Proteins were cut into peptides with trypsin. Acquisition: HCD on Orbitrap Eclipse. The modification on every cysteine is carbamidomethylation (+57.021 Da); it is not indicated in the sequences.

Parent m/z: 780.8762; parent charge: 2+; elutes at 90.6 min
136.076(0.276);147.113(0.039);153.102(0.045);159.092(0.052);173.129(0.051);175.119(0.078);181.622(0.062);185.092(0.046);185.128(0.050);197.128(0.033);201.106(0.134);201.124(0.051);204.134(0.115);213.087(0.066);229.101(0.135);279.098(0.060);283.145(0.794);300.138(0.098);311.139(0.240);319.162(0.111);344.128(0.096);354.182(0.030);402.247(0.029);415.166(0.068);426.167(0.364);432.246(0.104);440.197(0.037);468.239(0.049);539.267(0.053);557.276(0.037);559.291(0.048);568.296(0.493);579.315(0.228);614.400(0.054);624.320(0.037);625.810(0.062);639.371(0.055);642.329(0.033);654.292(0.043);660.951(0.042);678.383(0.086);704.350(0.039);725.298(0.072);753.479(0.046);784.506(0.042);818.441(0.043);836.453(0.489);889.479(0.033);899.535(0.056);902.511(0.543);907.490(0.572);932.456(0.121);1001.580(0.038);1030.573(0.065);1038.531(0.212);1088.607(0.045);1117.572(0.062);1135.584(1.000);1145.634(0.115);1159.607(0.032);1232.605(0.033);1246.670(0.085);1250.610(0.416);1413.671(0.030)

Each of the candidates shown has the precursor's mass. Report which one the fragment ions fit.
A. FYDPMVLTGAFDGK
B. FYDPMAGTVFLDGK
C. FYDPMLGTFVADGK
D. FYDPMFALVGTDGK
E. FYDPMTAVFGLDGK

Option B. b and y ions that find a matching peak: 12 for A, 17 for B, 12 for C, 12 for D and 13 for E.

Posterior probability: 99%
Identified fragments: 1135.584: y11; 283.145: a2; 907.490: y9; 568.296: y11²⁺; 836.453: y8; 1250.610: y12; 426.167: b3; 136.076: immonium Y; 311.139: b2; 579.315: y5; 1038.531: y10; 229.101: internal-PM; 201.106: internal-PM-CO; 204.134: y2; 319.162: y3; 432.246: y4; 300.138: internal-PMA; 344.128: internal-DPM; 678.383: y6; 725.298: b6; 415.166: internal-DPMA; 213.087: internal-DP; 625.810: y12²⁺; 1117.572: y11-H2O; 279.098: internal-YD; 559.291: y11-H2O²⁺; 185.092: internal-DP-CO; 818.441: y8-H2O; 147.113: y1; 557.276: internal-PMAGTV; 889.479: y9-H2O; 1232.605: y12-H2O; 1413.671: y13
Another precursor seems to contribute: SLNSEMDGILVNLR (2+, m/z 780.91): 175.119: y1; 201.124: b2; 402.247: y3; 614.400: y5; 784.506: y7; 899.535: y8; 1030.573: y9